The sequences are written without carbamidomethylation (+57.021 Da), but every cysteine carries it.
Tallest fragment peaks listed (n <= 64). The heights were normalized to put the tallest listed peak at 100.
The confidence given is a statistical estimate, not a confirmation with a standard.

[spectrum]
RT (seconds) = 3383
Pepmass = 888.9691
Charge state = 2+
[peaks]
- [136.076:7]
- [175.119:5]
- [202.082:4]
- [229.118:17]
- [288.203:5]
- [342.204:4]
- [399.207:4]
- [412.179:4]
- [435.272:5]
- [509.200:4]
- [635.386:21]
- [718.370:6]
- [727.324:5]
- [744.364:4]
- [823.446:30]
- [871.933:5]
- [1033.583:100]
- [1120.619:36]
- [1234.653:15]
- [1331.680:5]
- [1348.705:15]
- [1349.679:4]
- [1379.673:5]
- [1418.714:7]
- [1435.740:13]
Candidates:
  LDLSNNSPLGMSLFLR | 99%
Formula: C78H129N21O24S
Monoisotopic mass: 1775.9240 Da
Mass error: -0.2 ppm
Backbone bonds with an ion: 11 of 15
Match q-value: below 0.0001
Measured neutral mass: 1775.924 Da
Ion assignments: 175.12 [y1], 202.08 [int(SN)], 229.12 [b2], 288.20 [y2], 342.20 [b3], 399.21 [int(PLGM)], 435.27 [y3], 635.39 [y5], 718.37 [y13^2+], 727.32 [b7-NH3], 744.36 [b7], 823.45 [y7], 1033.58 [y9], 1120.62 [y10], 1234.65 [y11], 1331.68 [y12-NH3], 1348.71 [y12], 1418.71 [y13-NH3], 1435.74 [y13]

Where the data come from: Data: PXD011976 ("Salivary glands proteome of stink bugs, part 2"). organism=Nezara viridula. Conditions of this sample: material: salivary glands; sex and stage: mature female; extract: soluble protein extract, trypsin digest. Digest: trypsin. MS instrument: Q Exactive Plus.